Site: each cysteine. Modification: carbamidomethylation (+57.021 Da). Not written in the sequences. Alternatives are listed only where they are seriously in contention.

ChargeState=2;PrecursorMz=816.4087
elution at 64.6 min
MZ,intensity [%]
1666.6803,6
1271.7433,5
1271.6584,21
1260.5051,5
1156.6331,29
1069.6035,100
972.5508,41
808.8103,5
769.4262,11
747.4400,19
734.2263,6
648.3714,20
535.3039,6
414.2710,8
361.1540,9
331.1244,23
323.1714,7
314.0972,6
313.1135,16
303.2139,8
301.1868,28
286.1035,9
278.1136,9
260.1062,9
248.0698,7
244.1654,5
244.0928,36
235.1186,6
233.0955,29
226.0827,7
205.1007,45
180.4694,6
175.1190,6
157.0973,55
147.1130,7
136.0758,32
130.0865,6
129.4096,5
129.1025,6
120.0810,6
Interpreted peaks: 120.0810 imm F, 129.1025 y(1)-H2O+, 130.0865 y(1)-NH3+, 147.1130 y(1)+, 205.1007 a(2)+, 233.0955 b(2)+, 244.0928 internal QD, 244.1654 y(2)+, 260.1062 internal MQ, 301.1868 y(3)+, 313.1135 internal QDS-H2O, 323.1714 internal PPQ, 331.1244 internal QDS, 361.1540 b(3)+, 414.2710 y(4)+, 535.3039 y(10)++, 648.3714 y(6)+, 747.4400 y(7)+, 972.5508 y(9)+, 1069.6035 y(10)+, 1156.6331 y(11)+, 1271.6584 y(12)+
Peptide: TMQDSPPQVSFIGPK
P(correct): 99%
Mods: none; Theoretical neutral mass: 1630.8025 Da; Precursor error: +0.2 ppm; Matched intensity: 71%; Cleavages seen: 11 of 14; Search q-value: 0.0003; Neutral mass: 1630.803 Da; Peptide ends: one end was not made by the enzyme; Order not shown by the fragments: T1-M2, P7-Q8, S10-F11

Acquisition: Cleavage enzyme: trypsin. Mass spectrometer: Q Exactive.